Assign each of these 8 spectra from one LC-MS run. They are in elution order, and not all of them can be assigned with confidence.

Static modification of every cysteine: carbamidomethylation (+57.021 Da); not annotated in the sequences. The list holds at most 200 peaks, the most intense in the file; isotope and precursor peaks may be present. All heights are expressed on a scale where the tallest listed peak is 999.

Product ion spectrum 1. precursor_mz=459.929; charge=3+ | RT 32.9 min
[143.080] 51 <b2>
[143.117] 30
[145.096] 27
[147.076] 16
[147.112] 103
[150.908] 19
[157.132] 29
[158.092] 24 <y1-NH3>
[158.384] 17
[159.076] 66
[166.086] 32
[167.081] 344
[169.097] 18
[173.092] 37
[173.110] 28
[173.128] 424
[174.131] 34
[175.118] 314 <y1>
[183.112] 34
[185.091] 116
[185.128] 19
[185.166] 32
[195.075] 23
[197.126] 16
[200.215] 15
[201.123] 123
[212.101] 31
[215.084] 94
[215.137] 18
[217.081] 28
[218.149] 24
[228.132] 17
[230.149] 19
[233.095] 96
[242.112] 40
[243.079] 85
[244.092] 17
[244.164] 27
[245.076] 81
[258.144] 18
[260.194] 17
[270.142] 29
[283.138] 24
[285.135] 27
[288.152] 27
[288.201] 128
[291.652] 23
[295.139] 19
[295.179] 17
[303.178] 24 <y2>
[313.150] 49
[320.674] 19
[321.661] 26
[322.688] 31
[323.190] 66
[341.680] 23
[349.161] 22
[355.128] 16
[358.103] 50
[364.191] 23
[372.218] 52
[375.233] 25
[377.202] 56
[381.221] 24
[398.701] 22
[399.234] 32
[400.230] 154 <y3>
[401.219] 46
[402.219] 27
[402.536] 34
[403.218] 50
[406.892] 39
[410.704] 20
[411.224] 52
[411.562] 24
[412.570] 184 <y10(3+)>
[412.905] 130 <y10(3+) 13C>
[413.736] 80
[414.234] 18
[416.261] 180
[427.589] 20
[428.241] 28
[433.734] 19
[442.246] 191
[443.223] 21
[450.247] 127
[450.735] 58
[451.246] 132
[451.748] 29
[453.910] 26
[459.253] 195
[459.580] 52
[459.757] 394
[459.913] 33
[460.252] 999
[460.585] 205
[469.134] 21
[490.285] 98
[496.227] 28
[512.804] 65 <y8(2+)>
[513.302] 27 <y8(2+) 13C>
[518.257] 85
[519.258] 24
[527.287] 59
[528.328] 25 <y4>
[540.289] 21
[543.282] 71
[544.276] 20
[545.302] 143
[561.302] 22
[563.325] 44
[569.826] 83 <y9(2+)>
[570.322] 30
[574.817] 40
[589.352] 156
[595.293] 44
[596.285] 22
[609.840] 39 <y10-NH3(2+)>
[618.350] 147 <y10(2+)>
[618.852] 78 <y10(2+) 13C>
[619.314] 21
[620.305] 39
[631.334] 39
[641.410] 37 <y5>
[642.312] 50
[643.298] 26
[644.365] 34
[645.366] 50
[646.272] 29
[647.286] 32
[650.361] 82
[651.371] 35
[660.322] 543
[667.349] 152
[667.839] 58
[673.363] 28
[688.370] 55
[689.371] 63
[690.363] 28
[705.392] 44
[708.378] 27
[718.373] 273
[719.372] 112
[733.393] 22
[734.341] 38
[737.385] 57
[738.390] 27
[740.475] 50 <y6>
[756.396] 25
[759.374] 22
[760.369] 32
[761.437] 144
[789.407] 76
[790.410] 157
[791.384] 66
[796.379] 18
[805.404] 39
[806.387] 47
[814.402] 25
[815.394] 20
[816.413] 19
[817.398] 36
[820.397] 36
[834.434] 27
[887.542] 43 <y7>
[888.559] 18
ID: AAPNHFVLKPQR
Probability correct: 90%
Modified residues: none | Source protein: Glutathione synthetase (Gss, G3HAP7) | Protein positions: 356-367 | Organism: Cricetulus griseus | Precursor neutral mass: 1376.765 Da

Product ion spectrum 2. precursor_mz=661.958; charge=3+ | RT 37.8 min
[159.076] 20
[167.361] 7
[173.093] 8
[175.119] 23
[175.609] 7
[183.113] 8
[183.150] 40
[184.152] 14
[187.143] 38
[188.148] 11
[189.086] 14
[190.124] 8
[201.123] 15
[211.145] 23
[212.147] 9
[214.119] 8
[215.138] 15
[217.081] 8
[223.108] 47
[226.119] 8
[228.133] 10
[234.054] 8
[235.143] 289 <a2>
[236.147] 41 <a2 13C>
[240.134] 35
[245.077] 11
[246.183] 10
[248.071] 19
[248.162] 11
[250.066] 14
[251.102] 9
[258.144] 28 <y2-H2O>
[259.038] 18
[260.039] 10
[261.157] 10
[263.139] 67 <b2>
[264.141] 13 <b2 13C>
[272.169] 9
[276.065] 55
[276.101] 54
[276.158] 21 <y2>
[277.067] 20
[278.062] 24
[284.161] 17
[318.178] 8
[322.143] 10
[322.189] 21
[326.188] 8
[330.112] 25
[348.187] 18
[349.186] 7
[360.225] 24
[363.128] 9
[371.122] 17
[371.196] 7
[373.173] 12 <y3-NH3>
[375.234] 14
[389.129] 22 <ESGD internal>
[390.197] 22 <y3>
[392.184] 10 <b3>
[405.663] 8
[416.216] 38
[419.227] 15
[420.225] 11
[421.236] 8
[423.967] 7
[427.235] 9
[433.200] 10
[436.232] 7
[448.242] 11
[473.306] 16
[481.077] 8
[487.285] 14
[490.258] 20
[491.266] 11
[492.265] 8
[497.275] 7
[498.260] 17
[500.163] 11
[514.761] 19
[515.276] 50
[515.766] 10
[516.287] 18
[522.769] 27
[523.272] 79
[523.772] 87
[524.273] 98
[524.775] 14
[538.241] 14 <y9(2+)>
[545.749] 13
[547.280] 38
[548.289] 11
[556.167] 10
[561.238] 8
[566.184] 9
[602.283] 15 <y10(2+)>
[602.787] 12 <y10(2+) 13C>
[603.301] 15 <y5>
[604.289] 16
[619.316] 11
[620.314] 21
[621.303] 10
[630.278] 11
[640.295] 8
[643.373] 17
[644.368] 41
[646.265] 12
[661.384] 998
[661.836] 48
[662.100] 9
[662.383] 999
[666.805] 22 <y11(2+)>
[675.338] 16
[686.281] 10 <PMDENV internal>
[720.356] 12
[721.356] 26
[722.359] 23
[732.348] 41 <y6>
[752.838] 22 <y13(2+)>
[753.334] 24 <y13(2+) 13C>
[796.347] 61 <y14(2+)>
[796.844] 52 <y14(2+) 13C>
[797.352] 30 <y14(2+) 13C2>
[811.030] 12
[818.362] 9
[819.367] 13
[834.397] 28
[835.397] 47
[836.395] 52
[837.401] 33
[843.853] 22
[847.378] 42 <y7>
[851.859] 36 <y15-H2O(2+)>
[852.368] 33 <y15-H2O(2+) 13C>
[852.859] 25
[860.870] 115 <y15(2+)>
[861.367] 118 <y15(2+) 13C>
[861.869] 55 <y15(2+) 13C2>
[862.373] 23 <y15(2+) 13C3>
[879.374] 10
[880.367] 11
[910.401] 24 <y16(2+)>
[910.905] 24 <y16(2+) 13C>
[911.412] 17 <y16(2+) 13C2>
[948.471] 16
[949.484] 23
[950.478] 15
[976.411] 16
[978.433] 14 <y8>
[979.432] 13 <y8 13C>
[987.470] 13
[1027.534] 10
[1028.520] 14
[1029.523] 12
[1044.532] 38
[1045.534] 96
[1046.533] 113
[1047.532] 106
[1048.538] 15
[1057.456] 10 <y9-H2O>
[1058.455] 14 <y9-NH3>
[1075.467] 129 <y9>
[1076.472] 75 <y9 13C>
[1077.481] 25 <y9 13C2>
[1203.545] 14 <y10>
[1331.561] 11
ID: YVESGDEKPMDENVNEK at M+1
Probability correct: 99%
Modified residues: none | Precursor neutral mass: 1982.852 Da (M+1 peak)

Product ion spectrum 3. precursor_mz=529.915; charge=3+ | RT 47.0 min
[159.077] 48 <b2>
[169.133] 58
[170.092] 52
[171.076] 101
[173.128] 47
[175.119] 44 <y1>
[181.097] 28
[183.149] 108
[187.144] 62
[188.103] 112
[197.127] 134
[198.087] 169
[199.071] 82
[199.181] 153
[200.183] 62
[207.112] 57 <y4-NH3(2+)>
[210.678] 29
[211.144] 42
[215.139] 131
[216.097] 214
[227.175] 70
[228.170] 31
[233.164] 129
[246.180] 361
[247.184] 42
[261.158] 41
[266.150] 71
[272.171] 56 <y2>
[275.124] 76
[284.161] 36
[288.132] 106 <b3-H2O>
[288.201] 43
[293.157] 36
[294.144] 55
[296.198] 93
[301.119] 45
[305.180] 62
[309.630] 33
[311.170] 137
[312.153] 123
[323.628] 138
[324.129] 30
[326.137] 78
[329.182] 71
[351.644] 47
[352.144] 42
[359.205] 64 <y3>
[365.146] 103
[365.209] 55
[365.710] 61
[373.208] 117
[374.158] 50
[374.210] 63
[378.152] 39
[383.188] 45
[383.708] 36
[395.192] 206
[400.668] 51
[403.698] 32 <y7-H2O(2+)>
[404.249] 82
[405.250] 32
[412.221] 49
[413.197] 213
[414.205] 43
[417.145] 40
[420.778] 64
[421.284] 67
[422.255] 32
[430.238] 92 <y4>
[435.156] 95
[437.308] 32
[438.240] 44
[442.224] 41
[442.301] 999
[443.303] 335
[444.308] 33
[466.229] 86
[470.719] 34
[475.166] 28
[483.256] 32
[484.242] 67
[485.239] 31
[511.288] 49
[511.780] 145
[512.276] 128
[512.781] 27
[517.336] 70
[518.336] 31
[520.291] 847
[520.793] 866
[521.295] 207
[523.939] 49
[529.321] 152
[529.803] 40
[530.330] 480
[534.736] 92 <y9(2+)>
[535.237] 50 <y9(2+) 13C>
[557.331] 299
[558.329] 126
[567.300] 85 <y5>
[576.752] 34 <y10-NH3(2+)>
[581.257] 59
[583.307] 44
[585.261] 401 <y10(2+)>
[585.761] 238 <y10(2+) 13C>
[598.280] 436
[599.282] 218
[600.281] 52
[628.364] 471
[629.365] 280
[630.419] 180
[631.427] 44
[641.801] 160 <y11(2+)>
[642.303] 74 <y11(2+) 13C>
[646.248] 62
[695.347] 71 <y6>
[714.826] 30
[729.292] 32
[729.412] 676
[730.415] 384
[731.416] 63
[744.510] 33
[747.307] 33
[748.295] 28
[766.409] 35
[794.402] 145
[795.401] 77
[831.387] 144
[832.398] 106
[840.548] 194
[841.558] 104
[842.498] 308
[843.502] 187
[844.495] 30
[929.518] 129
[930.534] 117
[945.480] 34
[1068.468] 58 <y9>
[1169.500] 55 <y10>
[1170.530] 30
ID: ASFITDEEQHASPR
Probability correct: 90%
Modified residues: none | Precursor neutral mass: 1586.723 Da

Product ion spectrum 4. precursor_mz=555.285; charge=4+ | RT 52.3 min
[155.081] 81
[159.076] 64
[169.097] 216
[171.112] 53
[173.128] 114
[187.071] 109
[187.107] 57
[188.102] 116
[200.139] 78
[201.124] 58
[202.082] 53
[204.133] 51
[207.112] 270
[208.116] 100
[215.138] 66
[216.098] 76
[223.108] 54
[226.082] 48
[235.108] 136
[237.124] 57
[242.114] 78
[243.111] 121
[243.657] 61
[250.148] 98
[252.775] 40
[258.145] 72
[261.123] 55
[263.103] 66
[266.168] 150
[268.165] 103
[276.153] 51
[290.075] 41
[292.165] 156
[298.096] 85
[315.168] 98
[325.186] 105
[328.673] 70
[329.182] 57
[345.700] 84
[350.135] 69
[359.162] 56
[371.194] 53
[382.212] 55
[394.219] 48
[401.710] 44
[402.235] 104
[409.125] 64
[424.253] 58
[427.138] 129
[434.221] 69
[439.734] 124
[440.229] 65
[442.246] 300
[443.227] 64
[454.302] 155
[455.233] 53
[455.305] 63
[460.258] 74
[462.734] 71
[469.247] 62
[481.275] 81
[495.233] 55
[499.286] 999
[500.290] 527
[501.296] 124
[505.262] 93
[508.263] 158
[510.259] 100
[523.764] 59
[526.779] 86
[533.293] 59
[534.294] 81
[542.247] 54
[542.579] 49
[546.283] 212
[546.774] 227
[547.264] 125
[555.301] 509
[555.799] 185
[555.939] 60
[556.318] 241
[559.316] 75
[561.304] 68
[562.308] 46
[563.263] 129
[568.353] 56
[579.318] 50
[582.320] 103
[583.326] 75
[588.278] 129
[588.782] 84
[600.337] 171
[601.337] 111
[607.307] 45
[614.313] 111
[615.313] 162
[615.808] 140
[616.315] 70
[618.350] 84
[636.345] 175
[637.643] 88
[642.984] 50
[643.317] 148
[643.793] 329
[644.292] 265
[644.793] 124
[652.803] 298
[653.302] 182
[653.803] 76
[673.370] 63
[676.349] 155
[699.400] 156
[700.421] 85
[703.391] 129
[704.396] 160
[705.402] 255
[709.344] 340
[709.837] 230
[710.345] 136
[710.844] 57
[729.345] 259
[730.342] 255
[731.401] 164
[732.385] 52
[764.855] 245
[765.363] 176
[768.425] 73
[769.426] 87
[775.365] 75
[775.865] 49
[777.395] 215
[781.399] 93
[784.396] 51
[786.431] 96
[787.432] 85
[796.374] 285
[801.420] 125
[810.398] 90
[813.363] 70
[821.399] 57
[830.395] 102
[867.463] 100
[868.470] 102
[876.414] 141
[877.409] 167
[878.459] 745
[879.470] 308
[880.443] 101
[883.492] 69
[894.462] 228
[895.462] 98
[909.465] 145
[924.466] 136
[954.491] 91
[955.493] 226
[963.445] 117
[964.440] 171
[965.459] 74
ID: unidentified
Precursor neutral mass: 2217.111 Da

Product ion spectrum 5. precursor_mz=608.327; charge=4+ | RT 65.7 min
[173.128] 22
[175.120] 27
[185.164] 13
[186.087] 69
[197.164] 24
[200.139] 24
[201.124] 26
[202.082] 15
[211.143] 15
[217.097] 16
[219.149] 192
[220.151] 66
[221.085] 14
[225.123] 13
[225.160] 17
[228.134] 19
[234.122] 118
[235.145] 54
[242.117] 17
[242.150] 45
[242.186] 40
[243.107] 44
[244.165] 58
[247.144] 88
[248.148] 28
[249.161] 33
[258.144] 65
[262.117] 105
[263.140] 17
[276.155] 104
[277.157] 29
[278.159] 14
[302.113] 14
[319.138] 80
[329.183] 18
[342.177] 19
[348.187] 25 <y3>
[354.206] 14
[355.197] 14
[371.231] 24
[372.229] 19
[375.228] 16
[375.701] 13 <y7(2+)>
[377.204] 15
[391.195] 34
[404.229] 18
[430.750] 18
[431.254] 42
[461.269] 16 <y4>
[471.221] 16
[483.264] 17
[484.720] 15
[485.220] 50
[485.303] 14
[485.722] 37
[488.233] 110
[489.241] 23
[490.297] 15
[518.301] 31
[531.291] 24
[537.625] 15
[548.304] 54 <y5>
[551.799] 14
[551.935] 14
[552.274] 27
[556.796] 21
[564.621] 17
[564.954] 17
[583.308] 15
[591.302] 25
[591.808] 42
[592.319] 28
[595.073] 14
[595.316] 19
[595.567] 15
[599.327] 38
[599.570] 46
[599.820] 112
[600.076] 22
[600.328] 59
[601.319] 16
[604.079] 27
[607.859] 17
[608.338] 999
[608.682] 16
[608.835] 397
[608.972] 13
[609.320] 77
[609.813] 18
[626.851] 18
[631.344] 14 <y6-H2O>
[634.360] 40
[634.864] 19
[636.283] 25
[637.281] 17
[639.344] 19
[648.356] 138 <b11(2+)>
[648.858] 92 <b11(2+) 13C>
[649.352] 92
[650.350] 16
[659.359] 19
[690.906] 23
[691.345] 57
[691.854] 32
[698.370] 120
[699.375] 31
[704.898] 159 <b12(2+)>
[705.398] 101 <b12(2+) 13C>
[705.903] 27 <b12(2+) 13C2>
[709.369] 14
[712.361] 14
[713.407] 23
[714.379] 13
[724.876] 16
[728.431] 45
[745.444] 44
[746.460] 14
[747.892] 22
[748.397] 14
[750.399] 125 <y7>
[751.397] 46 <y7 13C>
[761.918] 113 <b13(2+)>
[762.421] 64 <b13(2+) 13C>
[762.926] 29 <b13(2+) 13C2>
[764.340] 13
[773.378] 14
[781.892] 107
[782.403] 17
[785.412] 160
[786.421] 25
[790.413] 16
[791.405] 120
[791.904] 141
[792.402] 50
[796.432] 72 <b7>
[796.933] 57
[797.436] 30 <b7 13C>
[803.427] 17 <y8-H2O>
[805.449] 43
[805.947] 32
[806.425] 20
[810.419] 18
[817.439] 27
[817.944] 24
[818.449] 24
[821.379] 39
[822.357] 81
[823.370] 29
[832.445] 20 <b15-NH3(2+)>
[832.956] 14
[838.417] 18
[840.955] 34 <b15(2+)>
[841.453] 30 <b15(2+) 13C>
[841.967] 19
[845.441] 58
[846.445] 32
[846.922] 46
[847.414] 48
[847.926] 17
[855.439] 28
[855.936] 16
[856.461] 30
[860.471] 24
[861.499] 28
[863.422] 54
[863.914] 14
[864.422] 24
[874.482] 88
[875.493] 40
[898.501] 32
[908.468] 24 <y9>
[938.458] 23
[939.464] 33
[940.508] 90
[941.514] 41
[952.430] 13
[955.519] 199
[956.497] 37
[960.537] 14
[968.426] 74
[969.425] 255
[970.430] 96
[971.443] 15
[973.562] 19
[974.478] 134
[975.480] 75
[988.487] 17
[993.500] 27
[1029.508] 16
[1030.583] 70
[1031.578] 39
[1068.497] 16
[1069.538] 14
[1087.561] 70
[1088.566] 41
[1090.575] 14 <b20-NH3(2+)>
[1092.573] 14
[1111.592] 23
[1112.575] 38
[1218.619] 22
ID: RPVQLSDRETLLNSATTSLNSK
Probability correct: 90%
Modified residues: none | Source protein: T-complex protein 1 subunit delta (Cct4, A0A8C2MDL6) | Protein positions: 153-174 | Organism: Cricetulus griseus | Precursor neutral mass: 2429.279 Da

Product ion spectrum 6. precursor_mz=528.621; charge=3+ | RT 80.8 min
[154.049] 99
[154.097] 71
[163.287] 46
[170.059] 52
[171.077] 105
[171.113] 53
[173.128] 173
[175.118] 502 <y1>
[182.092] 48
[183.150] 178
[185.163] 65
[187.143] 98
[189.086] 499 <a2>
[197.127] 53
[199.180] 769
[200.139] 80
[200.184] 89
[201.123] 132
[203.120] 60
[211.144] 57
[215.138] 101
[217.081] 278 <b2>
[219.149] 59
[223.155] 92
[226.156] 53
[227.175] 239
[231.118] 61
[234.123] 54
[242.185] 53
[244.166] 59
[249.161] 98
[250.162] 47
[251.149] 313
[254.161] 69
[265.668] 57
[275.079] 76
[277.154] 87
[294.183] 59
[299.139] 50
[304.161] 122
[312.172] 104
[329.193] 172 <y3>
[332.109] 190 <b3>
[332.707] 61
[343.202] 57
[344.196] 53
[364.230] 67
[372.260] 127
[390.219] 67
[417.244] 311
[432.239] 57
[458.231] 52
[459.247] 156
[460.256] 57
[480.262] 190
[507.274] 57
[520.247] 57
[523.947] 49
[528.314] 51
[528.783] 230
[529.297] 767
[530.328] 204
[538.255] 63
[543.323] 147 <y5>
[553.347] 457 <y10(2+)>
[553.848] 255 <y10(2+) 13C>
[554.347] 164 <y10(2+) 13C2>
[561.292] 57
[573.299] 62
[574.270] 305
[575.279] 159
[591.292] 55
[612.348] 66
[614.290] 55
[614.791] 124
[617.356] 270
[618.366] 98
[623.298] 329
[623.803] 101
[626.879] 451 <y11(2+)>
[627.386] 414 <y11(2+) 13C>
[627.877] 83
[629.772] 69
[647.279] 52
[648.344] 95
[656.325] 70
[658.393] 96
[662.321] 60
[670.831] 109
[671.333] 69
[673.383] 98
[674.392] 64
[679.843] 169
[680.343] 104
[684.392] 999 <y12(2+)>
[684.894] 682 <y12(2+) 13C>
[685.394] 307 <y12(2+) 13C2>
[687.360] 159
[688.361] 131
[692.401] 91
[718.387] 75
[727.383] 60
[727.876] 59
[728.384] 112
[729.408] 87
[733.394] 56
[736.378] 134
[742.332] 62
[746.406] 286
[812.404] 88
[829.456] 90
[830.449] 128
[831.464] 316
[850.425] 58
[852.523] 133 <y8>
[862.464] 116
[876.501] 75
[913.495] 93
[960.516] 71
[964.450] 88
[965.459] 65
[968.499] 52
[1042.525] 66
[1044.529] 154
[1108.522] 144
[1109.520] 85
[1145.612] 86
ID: SEDFPRPLVTLPGR
Probability correct: 99%
Modified residues: none | Source protein: Splicing factor 1 (Sf1, A0A8C2QCZ3) | Protein positions: 623-636 | Organism: Cricetulus griseus | Precursor neutral mass: 1582.841 Da

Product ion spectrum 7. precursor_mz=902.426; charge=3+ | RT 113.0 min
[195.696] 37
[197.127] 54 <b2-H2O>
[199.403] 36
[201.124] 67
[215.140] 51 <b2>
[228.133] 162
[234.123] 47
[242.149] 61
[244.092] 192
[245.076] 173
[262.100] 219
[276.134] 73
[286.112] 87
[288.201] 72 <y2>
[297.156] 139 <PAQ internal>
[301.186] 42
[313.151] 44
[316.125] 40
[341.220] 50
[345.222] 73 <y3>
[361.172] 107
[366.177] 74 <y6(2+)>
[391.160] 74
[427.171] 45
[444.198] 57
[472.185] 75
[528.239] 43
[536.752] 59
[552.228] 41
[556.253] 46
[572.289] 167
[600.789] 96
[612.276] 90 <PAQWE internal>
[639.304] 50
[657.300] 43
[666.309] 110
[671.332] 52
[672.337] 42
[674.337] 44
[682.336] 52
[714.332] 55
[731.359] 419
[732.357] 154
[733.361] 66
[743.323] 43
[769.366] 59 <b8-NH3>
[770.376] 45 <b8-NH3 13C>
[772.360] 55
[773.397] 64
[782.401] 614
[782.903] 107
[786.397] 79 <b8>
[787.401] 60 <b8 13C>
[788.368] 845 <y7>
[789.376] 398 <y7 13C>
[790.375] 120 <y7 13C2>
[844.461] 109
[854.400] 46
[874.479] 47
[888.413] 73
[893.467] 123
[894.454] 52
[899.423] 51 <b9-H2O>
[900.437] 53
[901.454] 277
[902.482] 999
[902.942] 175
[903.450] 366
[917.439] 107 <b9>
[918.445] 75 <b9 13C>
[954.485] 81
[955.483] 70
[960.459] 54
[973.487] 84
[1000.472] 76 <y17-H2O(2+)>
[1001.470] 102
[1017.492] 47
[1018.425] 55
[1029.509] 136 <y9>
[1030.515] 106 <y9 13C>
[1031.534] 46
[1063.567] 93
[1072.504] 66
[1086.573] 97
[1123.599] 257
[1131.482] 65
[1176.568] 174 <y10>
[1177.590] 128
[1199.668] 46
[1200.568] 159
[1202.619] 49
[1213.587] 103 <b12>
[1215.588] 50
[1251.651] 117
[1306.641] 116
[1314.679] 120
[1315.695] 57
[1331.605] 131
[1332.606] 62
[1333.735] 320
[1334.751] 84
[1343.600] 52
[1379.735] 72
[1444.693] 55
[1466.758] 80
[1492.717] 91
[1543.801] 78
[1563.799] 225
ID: ITGTNAEVMPAQWEFQIGPCEGIR at M+1
Probability correct: 80%
Other possibilities: ITGTNAEVMPAQ[+0.9840]WEFQIGPCEGIR, 5%; none of these, 15%
Precursor neutral mass: 2704.256 Da (M+1 peak)

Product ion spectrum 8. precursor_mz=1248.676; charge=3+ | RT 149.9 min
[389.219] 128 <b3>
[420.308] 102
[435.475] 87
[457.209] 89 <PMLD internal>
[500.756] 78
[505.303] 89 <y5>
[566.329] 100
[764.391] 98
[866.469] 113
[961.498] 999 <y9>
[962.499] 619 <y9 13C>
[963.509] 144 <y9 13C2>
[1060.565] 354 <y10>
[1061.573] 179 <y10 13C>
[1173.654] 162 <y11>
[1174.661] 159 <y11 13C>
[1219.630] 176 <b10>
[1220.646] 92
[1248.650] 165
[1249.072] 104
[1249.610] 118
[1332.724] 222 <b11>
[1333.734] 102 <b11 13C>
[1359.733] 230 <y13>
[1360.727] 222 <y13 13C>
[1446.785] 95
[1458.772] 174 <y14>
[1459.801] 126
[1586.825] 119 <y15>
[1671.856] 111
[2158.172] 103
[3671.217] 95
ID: LQFILAEEQFILSQAALLQQVDALVPMLDSASIK at M+1
Probability correct: 75%
Other possibilities: LQFILAEEQFILSQAALLQ[+0.9840]QVDALVPMLDSASIK, 5%; none of these, 20%
The extra dalton could be deamidation or an isotope peak.
Precursor neutral mass: 3743.006 Da (M+1 peak)

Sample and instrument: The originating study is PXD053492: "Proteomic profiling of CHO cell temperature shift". organism=Cricetulus griseus. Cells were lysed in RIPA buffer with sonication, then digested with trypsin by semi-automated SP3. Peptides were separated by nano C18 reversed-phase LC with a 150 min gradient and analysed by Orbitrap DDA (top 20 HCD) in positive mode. Conditions of this sample: strain: CHO-K1 (monoclonal antibody producing); material: cells; medium: SFM-II; treatment: temperature shift to 31 °C. Enzymatic digestion was performed using trypsin. Mass spectrometer: Orbitrap Eclipse. Fragmentation method: HCD.